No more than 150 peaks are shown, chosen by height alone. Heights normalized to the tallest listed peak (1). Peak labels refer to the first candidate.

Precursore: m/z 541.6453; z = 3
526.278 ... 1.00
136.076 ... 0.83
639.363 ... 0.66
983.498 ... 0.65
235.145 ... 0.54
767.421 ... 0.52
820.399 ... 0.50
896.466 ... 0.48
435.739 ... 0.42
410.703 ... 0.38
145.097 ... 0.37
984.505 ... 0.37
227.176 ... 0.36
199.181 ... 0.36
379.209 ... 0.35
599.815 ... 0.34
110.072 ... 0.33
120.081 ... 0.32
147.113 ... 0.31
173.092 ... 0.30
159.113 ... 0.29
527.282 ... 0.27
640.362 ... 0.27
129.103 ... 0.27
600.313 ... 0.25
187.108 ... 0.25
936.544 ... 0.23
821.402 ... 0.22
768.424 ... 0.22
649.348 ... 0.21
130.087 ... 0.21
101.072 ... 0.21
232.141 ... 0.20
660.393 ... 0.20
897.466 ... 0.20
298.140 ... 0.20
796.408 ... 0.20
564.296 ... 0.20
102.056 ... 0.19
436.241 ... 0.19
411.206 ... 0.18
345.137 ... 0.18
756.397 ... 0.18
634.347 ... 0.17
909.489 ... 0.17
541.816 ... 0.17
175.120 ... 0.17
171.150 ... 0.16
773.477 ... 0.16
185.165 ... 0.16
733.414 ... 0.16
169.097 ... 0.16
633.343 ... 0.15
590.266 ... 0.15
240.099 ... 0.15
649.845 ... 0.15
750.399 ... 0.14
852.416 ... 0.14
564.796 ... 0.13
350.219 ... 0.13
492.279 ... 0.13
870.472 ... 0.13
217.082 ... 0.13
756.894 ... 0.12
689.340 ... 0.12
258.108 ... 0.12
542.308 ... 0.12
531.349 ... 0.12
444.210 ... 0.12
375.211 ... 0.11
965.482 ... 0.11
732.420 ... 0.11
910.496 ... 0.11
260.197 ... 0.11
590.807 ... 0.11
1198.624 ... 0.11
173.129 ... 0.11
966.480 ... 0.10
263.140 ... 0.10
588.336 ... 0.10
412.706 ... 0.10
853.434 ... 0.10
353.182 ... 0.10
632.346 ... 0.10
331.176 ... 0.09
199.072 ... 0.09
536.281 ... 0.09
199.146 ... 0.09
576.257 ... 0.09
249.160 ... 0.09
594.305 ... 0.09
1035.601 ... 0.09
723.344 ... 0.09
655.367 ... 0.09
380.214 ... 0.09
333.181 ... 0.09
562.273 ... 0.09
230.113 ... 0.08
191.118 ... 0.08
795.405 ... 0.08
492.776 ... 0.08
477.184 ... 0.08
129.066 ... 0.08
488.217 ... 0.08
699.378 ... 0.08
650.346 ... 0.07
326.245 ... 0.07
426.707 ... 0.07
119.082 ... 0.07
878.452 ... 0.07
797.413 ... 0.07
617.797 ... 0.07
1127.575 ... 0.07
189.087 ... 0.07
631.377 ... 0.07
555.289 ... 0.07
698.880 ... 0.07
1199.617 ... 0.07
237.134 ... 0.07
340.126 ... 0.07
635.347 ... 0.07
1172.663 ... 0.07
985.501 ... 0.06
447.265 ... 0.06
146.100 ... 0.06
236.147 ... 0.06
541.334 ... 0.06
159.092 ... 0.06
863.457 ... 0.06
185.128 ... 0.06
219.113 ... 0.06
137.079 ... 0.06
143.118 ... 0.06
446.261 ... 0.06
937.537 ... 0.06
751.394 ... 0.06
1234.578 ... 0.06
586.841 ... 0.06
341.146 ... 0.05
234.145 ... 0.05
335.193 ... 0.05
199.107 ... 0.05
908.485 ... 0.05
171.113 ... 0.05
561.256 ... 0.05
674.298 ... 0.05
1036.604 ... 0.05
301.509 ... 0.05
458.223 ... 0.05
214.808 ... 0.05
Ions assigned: 102.056: Imm-E; 110.072: Imm-H; 175.120: y_1; 199.181: a_2; 227.176: b_2; 326.245: b_3; 446.261: b_10++; 555.289: y_11-H2O++; 564.296: y_11++; 564.796: y_11++ M+1; 590.807: y_12-H2O++; 599.815: y_12++; 600.313: y_12++ M+1; 631.377: y_5; 649.348: y_13++; 649.845: y_13++ M+1; 650.346: y_13++ M+2; 698.880: y_14++; 699.378: y_14++ M+1; 732.420: y_6; 908.485: y_8-H2O; 909.489: y_8-NH3; 910.496: y_8-NH3 M+1; 1127.575: y_11; 1198.624: y_12; 1199.617: y_12 M+1
Peptide: LLVVAGSGGHTTEILR, fairly high, 85%; ILVVAGSGGHTTEILR, very low, 5%
Cleavages seen: 7 of 15
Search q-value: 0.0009
Order not fixed by the main ion series: G6-H10, T12-L15
Likely also present: VSEQIFFGR, 2+, precursor 541.78. Ions: 187.108: b_2; 232.141: y_2; 379.209: y_3; 444.210: b_4; 526.278: y_4; 639.363: y_5; 767.421: y_6; 896.466: y_7; 983.498: y_8

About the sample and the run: Sample details: organism: Gallus gallus; fraction: high-pH fraction 7. The digestion used trypsin. How were the spectra acquired? On Q Exactive, using HCD.